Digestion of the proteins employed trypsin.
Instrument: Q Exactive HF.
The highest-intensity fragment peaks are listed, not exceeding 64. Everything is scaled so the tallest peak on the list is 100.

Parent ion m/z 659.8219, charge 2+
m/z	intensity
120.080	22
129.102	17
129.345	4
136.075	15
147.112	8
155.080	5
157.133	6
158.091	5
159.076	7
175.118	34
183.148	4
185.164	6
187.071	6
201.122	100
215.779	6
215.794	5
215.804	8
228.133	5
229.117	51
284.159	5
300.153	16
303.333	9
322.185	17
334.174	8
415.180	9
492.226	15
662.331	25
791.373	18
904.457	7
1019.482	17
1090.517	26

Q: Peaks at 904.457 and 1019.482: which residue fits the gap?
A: The two peaks differ by 115.025; this matches aspartate (D), residue mass 115.027.

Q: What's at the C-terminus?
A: It is lysine (K).

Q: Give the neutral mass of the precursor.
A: Subtract 1.00728 from the m/z and multiply the result by 2: 1317.629 Da.

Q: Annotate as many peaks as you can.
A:
ion	m/z
y1-H2O	129.10
y1	147.11
int. AD-CO	159.08
int. AD	187.07
a2	201.12
b2	229.12
b3	300.15
b4	415.18
y4	492.23
y6	662.33
y7	791.37
y8	904.46
y9	1019.48
y10	1090.52

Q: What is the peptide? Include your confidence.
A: DLADIEGLTDEK (prob. 99%)

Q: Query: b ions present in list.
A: b2, b3 and b4.

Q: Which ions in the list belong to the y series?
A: y1, y4, y6, y7, y8, y9 and y10.

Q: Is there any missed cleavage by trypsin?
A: No.